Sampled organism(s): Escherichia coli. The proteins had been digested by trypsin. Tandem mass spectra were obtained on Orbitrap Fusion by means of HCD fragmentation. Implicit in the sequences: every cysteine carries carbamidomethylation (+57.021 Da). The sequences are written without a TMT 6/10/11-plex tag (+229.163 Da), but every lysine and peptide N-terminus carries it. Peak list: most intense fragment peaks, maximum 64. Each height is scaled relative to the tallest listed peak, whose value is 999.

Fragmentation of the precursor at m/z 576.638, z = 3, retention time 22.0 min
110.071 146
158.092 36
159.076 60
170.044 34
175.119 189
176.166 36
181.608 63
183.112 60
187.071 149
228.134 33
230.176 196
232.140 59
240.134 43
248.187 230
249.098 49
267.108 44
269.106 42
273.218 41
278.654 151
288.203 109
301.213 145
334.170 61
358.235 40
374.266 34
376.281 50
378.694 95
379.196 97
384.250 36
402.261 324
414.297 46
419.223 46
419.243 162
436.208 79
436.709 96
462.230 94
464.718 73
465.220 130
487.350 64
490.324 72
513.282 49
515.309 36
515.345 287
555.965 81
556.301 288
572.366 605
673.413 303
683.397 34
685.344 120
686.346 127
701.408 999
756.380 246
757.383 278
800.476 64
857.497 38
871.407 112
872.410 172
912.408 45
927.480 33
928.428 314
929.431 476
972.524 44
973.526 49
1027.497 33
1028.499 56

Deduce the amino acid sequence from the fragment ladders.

The precursor m/z of 576.638 at charge 3+ translates to a neutral mass of 1726.892 Da.

y ions, from the C-terminus, starting at water plus a proton (19.018):
y1 175.119: +156.101 = R
y2 288.203: +113.084 = L/I
y3 419.243: +131.040 = M
y4 556.301: +137.058 = H
y5 685.344: +129.043 = E
y6 756.380: +71.036 = A
y7 871.407: +115.027 = tentatively D
y8 928.428: +57.021 = G
y9 1027.497: +99.069 = V
Mass difference, last y ion to MH+: 700.40 = residues left unassigned

Series: b; read from: N-terminus; start: a proton (1.007):
b(n) 701.408: +700.401 = residues left unassigned
b(n) 800.476: +99.068 = V
b(n) 857.497: +57.021 = G
b(n) 972.524: +115.027 = tentatively D

Result: [gap 700.401]VG[gap 115.027]AEHMLR, incomplete where a mass is shown. Read L as L or I.

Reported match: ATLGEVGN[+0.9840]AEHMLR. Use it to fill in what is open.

- [+229.1629]-ATLGE: calculated 700.396, observed 700.401
- N[+0.9840]: calculated 115.027, observed 115.027
The peptide's calculated mass is 1726.888 Da.

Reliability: 99%
Fragment assignments: y1 at 175.119, y2 at 288.203, y3 at 419.243, y4 at 556.301, y4 2+ at 278.654, y5 at 685.344, y6 at 756.380, y6 2+ at 378.694, y7 at 871.407, y7 2+ at 436.208, y8 at 928.428, y8 2+ at 464.718, y9 at 1027.497, b5 at 701.408, b6 at 800.476, b7 at 857.497, b8 at 972.524, y1-NH3 at 158.092, y5-H2O 2+ at 334.170, b5-H2O at 683.397, internal GE-CO at 159.076, internal GE at 187.071, internal EH-H2O at 249.098, internal EH at 267.108, internal HM at 269.106, imm H at 110.071, b8 isotope at 973.526